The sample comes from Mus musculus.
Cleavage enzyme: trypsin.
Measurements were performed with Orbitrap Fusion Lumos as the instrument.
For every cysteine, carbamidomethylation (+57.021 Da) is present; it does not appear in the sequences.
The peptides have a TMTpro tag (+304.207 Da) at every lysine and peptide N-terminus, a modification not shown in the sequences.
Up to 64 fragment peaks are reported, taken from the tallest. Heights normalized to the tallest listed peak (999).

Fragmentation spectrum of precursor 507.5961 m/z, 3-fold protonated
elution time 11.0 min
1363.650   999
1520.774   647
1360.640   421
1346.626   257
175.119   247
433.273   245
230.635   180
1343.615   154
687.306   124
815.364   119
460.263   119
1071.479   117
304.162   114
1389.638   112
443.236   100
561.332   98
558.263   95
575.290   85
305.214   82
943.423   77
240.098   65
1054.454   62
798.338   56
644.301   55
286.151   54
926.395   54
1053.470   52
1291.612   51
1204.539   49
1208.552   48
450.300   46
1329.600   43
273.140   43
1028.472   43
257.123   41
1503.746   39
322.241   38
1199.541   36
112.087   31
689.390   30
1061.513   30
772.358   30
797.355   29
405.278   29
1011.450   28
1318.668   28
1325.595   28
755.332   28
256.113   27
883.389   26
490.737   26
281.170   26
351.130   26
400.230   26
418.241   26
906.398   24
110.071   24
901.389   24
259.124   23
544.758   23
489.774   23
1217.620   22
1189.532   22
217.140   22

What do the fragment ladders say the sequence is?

The 3+ precursor ion, m/z 507.5961, has neutral mass 1519.766 Da.

Take water plus a proton (19.018) as the start and read the y series from the C-terminus:
y1 175.119: +156.101 = R
y2 304.162: +129.043 = E
y3 460.263: +156.101 = R
y4 575.290: +115.027 = D
Step from the last y ion to MH+: 945.48 = a gap, left open

Here is the b series, read from the N-terminus and starting from a proton (1.007):
b1 433.273: +432.266 = Q with the terminal +304.21
b2 561.332: +128.059 = Q
b3 689.390: +128.058 = Q
b? 1061.513: +372.123 = a gap, left open
b? 1217.620: +156.107 = R
The gap from the last b ion to the whole peptide (MH+, less water) is 285.14, which corresponds to a gap consistent with E + R, or V + W

From b 689.390, y 575.290 and the neutral mass: 257.10 = a gap consistent with A + W, or C(+57.02) + P, or E + Q

From these steps alone: QQQ[257.10]DRER.

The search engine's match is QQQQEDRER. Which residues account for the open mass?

QE accounts for the 257.10 gap (calc. 257.101).
Peptide mass: 1519.766 Da (calculated).

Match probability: 0.99
Fragment ions: 1520.774 is precursor, 175.119 is y1, 433.273 is b1, 230.635 is y3(2+), 687.306 is y5-NH3, 815.364 is y6-NH3, 460.263 is y3, 1071.479 is y8-NH3, 304.162 is y2, 443.236 is y3-NH3, 561.332 is b2, 558.263 is y4-NH3, 575.290 is y4, 305.214 is tag ion, 943.423 is y7-NH3, 286.151 is y2-H2O, 112.087 is immonium R-NH3, 689.390 is b3, 1061.513 is b6, 405.278 is a1, 544.758 is y8(2+), 1217.620 is b7